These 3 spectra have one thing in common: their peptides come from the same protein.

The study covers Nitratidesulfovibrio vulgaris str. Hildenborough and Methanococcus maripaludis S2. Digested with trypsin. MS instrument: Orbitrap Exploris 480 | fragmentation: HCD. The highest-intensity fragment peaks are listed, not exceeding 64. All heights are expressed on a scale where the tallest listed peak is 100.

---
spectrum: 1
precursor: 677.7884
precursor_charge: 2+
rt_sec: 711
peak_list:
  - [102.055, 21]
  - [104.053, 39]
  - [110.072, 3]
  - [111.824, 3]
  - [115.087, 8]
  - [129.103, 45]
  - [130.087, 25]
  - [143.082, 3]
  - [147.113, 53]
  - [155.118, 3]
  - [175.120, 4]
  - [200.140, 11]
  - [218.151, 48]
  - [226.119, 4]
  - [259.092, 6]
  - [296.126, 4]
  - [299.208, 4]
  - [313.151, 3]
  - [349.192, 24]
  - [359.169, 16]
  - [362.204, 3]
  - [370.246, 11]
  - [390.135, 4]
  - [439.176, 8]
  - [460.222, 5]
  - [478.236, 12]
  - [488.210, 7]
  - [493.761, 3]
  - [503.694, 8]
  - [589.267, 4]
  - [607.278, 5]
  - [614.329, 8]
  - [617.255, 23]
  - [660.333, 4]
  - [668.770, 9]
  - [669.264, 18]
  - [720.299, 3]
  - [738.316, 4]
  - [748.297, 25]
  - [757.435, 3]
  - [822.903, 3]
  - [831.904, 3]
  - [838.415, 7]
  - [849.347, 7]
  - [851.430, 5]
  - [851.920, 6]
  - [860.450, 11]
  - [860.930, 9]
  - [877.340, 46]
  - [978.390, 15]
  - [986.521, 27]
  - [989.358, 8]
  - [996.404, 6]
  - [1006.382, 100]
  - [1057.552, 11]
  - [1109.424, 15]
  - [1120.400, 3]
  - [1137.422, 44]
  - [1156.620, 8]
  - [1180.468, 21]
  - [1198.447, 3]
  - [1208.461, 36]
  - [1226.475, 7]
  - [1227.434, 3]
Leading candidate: RSDEEMEEMAK
Assignment confidence: 99%
Lower-ranked matches: none found
Labelled peaks:
102.055,imm. E
104.053,imm. M
129.103,y1-18
130.087,y1-17
147.113,y1
200.140,y2-18
218.151,y2
259.092,internal EE
349.192,y3
359.169,b3
390.135,internal EEM
439.176,b7^2+
460.222,y4-18
478.236,y4
488.210,b4
503.694,b8^2+
589.267,y5-18
607.278,y5
617.255,b5
720.299,a6
738.316,y6
748.297,b6
849.347,y7-18
877.340,b7
978.390,y8-18
989.358,b8-17
996.404,y8
1006.382,b8
1109.424,a9
1120.400,b9-17
1137.422,b9
1180.468,a10
1208.461,b10

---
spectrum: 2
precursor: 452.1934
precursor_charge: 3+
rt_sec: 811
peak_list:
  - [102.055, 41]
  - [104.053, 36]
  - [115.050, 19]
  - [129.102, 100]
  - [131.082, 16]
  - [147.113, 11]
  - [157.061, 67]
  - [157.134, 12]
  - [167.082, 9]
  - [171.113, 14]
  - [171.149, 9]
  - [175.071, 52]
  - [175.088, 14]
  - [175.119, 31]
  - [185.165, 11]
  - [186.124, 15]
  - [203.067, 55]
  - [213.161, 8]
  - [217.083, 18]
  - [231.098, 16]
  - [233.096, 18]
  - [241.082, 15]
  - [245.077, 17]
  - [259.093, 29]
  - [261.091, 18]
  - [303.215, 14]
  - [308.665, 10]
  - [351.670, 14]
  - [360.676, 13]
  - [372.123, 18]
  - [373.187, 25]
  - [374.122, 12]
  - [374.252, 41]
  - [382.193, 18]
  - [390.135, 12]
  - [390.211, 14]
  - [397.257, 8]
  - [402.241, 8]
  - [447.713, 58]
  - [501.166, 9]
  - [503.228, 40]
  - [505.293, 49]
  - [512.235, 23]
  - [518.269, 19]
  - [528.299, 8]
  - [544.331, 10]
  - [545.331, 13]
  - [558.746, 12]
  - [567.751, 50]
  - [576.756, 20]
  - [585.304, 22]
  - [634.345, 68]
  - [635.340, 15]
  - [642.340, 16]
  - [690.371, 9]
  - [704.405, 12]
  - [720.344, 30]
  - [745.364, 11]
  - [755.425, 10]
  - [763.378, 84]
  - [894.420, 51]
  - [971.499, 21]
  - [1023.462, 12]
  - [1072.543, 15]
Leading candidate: SDEEMEEMAKR
Assignment confidence: 99%
Lower-ranked matches: none found
Labelled peaks:
102.055,imm. E
104.053,imm. M
175.071,a2
175.119,y1
203.067,b2
217.083,internal DE-28
231.098,internal EE-28
233.096,internal EM-28
241.082,internal EE-18
245.077,internal DE
259.093,internal EE
261.091,internal EM
303.215,y2
308.665,y5-18^2+
372.123,internal EEM-18
373.187,y6-18^2+
374.122,internal DEE
374.252,y3
382.193,y6^2+
390.135,internal EEM
447.713,y7^2+
503.228,y8-18^2+
505.293,y4
512.235,y8^2+
567.751,y9-18^2+
576.756,y9^2+
745.364,y6-18
763.378,y6
894.420,y7
1023.462,y8
Probably co-isolated: GKPTSELNMHLK, 3+, precursor 452.24. Ions: y1 147.113, b2 186.124, y3 397.257, y4 528.299, y5 642.340, y6 755.425, y8 971.499, y9 1072.543

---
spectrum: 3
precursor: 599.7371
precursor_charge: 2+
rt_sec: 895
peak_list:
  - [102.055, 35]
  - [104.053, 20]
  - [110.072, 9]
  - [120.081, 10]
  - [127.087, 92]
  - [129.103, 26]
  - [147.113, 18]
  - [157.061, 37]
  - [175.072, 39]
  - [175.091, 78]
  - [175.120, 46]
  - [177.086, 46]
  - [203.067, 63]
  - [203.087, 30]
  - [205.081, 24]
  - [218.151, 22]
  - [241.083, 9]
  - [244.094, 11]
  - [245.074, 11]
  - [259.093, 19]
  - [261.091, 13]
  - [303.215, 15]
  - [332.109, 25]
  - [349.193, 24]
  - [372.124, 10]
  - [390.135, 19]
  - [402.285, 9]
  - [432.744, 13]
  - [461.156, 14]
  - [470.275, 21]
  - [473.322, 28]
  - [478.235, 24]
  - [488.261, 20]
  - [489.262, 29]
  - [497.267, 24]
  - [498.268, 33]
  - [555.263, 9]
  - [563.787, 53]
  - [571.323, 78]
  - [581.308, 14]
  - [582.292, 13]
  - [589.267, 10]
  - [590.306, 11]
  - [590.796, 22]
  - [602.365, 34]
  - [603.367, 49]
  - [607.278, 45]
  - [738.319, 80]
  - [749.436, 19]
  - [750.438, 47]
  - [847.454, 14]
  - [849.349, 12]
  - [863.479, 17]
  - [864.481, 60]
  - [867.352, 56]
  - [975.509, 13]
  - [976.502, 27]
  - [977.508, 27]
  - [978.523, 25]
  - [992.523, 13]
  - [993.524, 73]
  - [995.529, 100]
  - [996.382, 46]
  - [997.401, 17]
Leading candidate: SDEEMEEMAK
Assignment confidence: 99%
Lower-ranked matches: none found
Labelled peaks:
102.055,imm. E
104.053,imm. M
129.103,y1-18
147.113,y1
175.072,a2
203.067,b2
218.151,y2
332.109,b3
349.193,y3
372.124,internal EEM-18
390.135,internal EEM
461.156,b4
478.235,y4
589.267,y5-18
607.278,y5
738.319,y6
849.349,y7-18
867.352,y7

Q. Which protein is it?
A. ABC transporter ATP-binding protein (MMP1168, Q6LY25, Methanococcus maripaludis).

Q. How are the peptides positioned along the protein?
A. RSDEEMEEMAK (105-115), SDEEMEEMAK (106-115), SDEEMEEMAKR (106-116).

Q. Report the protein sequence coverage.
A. The protein has 248 residues and they cover 12 of them (5%).